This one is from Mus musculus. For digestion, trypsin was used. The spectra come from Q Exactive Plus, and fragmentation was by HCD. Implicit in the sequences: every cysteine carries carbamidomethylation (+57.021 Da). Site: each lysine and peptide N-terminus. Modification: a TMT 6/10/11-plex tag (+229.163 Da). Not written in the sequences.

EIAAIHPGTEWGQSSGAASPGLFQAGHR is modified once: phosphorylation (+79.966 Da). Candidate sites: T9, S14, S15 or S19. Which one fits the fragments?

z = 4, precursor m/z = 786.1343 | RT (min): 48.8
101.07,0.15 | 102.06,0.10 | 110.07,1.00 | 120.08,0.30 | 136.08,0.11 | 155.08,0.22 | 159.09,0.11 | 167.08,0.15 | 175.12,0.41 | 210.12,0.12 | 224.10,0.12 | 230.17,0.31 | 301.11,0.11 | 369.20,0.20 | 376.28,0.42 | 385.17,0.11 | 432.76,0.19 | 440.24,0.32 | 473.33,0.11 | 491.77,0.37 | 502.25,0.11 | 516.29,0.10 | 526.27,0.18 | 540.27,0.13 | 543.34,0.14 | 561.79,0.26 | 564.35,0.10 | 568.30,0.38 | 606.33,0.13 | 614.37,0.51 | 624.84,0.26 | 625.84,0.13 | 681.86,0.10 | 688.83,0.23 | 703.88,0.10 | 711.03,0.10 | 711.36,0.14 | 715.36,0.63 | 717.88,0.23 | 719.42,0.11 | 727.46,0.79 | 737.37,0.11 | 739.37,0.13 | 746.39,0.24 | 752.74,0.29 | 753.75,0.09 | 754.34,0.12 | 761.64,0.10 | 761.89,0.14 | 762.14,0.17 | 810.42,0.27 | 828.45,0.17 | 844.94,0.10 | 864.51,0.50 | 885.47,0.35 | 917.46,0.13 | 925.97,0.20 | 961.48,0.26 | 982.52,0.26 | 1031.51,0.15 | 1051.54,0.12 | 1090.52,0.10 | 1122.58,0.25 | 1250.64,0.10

Fits S19, not S15: b16++ at 925.97 and b17++ at 961.48. Ion(s) b16++ at 925.97 and b17++ at 961.48: match for S19, no match for S14. Judged by b10++ at 624.84, b13++ at 810.42 and b17++ at 961.48, the fit is to S19 and not to T9. The modified residue is S19: EIAAIHPGTEWGQSSGAAS(+79.97)PGLFQAGHR.

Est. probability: 0.99
What each peak is: Q immonium (101.07) | E immonium (102.06) | H immonium (110.07) | F immonium (120.08) | int. PG (155.08) | W immonium (159.09) | y1 (175.12) | cleaved tag (230.17) | y3 (369.20) | int. PGTE (385.17) | b6++ (432.76) | y4 (440.24) | y9++ (491.77) | y10-H3PO4++ (526.27) | b3 (543.34) | y11-H3PO4++ (561.79) | y5 (568.30) | b4 (614.37) | b10++ (624.84) | y6 (715.36) | b11++ (717.88) | b5 (727.46) | b12++ (746.39) | precursor-H3PO4++++ (761.64) | precursor-H3PO4++++ isotope (761.89) | precursor-H3PO4++++ 2nd isotope (762.14) | b13++ (810.42) | y7 (828.45) | b14-H2O++ (844.94) | b6 (864.51) | y8 (885.47) | b16-NH3++ (917.46) | b16++ (925.97) | b17++ (961.48) | y9 (982.52) | b19-H3PO4++ (1031.51) | y10-H3PO4 (1051.54) | y22-H3PO4++ (1090.52) | y11-H3PO4 (1122.58) | y13-H3PO4 (1250.64)